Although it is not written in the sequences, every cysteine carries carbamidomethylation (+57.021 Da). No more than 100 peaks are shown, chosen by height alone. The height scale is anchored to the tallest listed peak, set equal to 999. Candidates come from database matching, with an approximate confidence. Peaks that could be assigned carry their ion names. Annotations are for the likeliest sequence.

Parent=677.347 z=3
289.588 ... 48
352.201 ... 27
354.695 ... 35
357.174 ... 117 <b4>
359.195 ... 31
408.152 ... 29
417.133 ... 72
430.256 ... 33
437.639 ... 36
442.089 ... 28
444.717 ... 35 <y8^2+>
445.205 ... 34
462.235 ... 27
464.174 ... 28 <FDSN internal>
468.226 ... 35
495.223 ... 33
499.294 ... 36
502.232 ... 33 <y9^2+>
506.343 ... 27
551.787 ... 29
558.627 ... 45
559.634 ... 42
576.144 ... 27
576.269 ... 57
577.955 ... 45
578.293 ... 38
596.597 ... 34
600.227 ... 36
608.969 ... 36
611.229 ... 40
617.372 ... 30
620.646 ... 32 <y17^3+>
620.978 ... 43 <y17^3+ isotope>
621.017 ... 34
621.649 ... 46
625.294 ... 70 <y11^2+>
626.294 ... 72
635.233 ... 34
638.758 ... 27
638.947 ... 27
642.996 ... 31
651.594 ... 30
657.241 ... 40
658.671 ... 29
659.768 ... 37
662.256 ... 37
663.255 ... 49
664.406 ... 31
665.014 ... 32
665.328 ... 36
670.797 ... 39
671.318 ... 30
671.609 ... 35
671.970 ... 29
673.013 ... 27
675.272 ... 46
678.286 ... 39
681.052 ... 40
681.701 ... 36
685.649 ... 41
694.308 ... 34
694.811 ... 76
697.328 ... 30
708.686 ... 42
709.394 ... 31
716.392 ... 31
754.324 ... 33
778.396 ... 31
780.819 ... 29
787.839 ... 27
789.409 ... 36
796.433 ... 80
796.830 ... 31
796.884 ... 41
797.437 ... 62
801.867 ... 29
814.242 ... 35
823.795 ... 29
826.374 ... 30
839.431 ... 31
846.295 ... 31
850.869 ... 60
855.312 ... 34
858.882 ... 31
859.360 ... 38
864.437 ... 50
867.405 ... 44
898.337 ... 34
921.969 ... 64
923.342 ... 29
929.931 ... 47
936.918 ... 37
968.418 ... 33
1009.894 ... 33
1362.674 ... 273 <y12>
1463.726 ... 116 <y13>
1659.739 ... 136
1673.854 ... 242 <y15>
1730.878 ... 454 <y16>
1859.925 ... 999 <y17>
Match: AVEGPLTLVFDSNGDRPSR
Assignment confidence: fairly high
PTMs: none
Chemical formula: C87H140N26O30
Monoisotopic mass: 2029.0229 Da
From protein: Penicillin-binding protein (CCNA_02190, A0A0H3CA22)
Residues: 531-549
Measured neutral mass: 2029.019 Da

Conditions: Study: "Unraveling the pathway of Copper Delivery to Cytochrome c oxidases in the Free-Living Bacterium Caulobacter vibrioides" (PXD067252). The sample was taken from Caulobacter vibrioides NA1000. Protease: trypsin. Mass spectrometer: timsTOF Pro.